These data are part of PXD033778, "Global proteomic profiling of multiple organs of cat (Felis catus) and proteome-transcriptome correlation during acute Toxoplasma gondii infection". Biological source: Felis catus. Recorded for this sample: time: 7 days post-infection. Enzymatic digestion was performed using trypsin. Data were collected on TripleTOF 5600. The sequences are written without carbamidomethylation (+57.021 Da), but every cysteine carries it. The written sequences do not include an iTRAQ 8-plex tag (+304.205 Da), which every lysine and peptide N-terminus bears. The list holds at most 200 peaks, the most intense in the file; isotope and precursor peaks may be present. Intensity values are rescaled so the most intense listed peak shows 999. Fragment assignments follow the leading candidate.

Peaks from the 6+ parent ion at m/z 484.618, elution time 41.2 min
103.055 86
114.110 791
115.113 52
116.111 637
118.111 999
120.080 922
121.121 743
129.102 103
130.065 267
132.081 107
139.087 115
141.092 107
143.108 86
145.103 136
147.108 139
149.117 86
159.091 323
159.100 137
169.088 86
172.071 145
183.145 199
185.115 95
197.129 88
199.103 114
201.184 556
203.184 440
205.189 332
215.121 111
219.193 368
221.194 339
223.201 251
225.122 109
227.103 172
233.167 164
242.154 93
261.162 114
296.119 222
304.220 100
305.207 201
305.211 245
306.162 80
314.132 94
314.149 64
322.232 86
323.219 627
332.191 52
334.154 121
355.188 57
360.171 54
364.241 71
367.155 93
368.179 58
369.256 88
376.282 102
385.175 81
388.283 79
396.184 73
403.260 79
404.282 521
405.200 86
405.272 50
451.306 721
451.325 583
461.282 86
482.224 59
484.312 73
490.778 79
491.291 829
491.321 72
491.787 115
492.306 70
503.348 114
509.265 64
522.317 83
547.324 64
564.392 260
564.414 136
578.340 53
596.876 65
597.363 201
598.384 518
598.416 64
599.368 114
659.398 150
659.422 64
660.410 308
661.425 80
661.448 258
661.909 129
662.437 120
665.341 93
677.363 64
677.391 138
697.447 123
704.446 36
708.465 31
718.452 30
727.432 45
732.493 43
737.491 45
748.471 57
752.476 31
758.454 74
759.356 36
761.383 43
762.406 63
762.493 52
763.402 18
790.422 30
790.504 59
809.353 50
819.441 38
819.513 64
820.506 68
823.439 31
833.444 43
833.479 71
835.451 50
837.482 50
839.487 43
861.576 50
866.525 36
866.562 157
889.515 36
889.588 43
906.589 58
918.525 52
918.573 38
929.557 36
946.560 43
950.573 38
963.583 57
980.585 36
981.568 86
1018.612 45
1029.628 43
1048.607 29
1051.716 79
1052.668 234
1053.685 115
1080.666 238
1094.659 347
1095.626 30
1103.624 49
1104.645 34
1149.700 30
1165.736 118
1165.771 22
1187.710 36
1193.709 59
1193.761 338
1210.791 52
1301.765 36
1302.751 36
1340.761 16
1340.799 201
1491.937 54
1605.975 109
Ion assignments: 451.31: y(1); 564.39: y(2); 661.45: y(3); 732.49: y(4); 819.51: y(5); 737.49: b(1); 369.26: b(1)^2+; 866.56: b(2); 981.57: b(3); 491.29: b(3)^2+; 1094.66: b(4); 1193.71: b(5); 597.36: b(5)^2+; 1340.80: b(6); 727.43: b(7)^2+; 296.12: int(PES-H2O); 314.13: int(PES); 159.09: immonium W; 305.21: intact tag; 114.11: tag reporter; 115.11: tag reporter; 116.11: tag reporter; 118.11: tag reporter; 121.12: tag reporter
Assignment: KEDLVFIFWAPESAPLK 99%
PTMs: only the fixed ones
Chemical formula: C118[13C]21H216N29[15N]3O34
Matched intensity: 32%
Bonds covered: 12 of 16
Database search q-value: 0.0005